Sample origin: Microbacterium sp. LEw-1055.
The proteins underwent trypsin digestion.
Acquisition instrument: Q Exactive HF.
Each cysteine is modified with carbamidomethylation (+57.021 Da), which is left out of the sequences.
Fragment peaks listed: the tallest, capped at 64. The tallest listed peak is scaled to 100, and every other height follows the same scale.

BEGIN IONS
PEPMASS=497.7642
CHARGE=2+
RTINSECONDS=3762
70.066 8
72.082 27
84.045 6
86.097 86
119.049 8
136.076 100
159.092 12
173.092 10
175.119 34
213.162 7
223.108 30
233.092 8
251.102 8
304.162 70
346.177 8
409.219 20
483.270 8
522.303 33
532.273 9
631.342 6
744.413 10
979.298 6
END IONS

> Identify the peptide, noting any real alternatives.
YSLVLDER
Confidence: 0.99
Could also be: n/a

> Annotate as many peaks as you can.
m/z 175.119: y1
m/z 304.162: y2
m/z 532.273: y4
m/z 631.342: y5
m/z 251.102: b2
m/z 233.092: b2-H2O
m/z 346.177: b3-H2O
m/z 223.108: a2
m/z 213.162: internal-LV
m/z 72.082: imm V
m/z 84.045: imm E-H2O
m/z 86.097: imm L/I
m/z 136.076: imm Y

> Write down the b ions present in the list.
b2.

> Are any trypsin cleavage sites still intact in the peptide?
No, none.